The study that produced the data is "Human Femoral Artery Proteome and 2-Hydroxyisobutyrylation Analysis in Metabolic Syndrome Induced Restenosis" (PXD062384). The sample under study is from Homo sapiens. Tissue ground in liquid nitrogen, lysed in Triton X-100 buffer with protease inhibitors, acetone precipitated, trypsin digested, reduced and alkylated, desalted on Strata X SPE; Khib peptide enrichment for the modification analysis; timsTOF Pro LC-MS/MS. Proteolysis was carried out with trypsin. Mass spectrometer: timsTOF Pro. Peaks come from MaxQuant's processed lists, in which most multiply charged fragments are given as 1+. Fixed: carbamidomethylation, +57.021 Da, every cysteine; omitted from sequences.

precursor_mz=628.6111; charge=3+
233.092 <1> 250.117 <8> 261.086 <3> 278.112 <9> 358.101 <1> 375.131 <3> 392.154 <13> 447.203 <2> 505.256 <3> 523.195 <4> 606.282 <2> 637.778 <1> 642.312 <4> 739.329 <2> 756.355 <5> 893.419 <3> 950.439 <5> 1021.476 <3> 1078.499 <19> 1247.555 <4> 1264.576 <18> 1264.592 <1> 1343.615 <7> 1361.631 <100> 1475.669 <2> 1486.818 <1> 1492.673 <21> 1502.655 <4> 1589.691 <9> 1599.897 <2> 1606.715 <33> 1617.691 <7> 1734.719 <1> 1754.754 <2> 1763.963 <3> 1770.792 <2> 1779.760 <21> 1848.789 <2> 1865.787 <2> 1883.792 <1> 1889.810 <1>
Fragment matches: 505.26 = y4, 642.31 = y5 +H, 756.36 = y6 +N, 893.42 = y7 +H, 950.44 = y8 +G, 1021.48 = y9 +A, 1078.50 = y10 +G, 1264.58 = y11 +W, 1361.63 = y12 +P, 1492.67 = y13 +M, 1606.72 = y14 +N, 278.11 = b2 +NY, 392.15 = b3 +N, 523.20 = b4 +M, 739.33 = y6-17, 1247.56 = y11-17, 1589.69 = y14-17, 261.09 = b2-17, 375.13 = b3-17, 250.12 = a2, 606.28 = int. PWGAGH
Suggested sequence: NYNMPWGAGHNHCLGR (confidence 0.99)
PTMs: only the fixed ones | Formula: C80H114N28O22S2 | Calculated monoisotopic mass: 1882.8104 Da | Mass error: +0.6 ppm | Bond coverage: 11 of 15 | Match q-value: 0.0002